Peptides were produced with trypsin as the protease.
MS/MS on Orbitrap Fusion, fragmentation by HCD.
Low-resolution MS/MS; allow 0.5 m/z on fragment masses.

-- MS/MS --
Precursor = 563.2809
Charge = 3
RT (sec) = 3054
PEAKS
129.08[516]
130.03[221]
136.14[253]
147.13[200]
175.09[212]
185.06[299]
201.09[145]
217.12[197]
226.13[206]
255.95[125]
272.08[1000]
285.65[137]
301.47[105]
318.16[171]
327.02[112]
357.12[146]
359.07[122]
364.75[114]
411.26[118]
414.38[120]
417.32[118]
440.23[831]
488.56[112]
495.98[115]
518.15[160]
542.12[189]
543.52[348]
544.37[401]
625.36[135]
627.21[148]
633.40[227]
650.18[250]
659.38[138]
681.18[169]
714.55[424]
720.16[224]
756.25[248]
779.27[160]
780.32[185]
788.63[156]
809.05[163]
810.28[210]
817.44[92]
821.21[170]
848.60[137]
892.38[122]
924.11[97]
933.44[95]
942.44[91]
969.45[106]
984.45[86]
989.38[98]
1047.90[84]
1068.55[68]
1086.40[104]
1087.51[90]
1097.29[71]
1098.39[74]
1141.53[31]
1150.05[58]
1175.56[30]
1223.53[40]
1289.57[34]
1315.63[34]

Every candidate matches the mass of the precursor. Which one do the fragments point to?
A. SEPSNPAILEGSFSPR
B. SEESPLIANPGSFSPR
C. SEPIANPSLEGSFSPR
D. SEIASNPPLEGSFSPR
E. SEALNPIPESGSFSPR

Final answer: D, SEIASNPPLEGSFSPR. Looking at matched b and y ions, we get 8 for A, 7 for B, 8 for C, 12 for D and 6 for E.

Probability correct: 99%
Peak assignments:
y1 175.09
y2 272.08
y3 359.07
y6 650.18
y7 779.27
y8 892.38
y9 989.38
y10 1086.40
y10(2+) 543.52
b2 217.12
y10-H2O 1068.55
b7-H2O 681.18
y10 M+1 1087.51